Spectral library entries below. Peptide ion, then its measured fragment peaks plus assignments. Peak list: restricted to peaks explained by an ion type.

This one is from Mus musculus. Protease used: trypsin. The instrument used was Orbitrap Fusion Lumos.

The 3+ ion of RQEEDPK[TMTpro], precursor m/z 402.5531
BEGIN PEAKS
(112.087,7) [R-NH3 immonium]
(268.140,10) [b2-NH3]
(285.166,15) [b2]
(305.214,32) [intact tag]
(386.214,20) [a3]
(397.182,8) [b3-NH3]
(414.209,26) [b3]
(451.319,100) [y1]
(515.256,17) [a4]
(526.225,8) [b4-NH3]
(543.251,21) [b4]
(548.372,47) [y2]
(641.251,6) [b5-NH3]
(658.277,33) [b5]
END PEAKS
Confidence: 98%

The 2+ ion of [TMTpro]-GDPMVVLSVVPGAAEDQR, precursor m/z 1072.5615
BEGIN PEAKS
(175.118,35) [y1]
(297.156,12) [int. PGAA]
(303.177,100) [y2]
(305.214,40) [intact tag]
(477.262,76) [b2]
(618.278,12) [y5]
(705.355,22) [b4]
(776.428,16) [a5]
(804.423,27) [b5]
(826.367,17) [y8-NH3]
(843.394,29) [y8]
(903.490,20) [b6]
(1016.575,15) [b7]
(1128.560,24) [y11]
(1340.715,26) [y13]
(1667.872,88) [y16]
END PEAKS
Confidence: 90%